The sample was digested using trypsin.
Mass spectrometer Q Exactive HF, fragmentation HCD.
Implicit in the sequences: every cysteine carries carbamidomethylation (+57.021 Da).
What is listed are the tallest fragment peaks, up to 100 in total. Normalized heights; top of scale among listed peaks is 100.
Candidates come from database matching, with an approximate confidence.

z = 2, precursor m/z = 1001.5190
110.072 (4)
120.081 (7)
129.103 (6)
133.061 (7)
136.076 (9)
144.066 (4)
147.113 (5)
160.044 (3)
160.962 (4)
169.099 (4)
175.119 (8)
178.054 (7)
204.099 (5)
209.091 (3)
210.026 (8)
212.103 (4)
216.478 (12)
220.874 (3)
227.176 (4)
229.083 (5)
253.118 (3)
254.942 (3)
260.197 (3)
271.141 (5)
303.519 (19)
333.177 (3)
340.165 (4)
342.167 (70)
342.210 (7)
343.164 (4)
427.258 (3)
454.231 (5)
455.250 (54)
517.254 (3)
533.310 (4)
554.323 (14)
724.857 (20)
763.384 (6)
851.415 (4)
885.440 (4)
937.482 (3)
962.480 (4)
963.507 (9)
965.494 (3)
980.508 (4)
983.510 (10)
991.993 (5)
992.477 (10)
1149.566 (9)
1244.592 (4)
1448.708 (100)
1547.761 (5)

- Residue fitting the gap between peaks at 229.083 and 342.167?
  Here the gap is 113.084, a match for leucine or isoleucine (L/I) with its residue mass of 113.084.

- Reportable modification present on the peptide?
  Yes, record acetylation on the N-terminus.

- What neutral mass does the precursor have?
  Neutral mass = 2 × (m/z − 1.00728) = 2001.023 Da.

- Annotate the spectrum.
  * 175.12 = y1
* 533.31 = y5
* 763.38 = y7
* 963.51 = y9
* 1149.57 = y11
* 1448.71 = y14
* 724.86 = y14^2+
* 1547.76 = y15
* 229.08 = b2
* 342.17 = b3
* 455.25 = b4
* 554.32 = b5
* 427.26 = a4
* 169.10 = internal-PA
* 227.18 = internal-IL

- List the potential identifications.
  [+42.0106]-ADILVPAMGESITEGTISR - near certain

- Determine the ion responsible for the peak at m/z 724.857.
  Identity of m/z 724.857: y14^2+ - the last 14 residues (PAMGESITEGTISR), charge 2+.

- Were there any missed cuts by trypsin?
  No missed sites.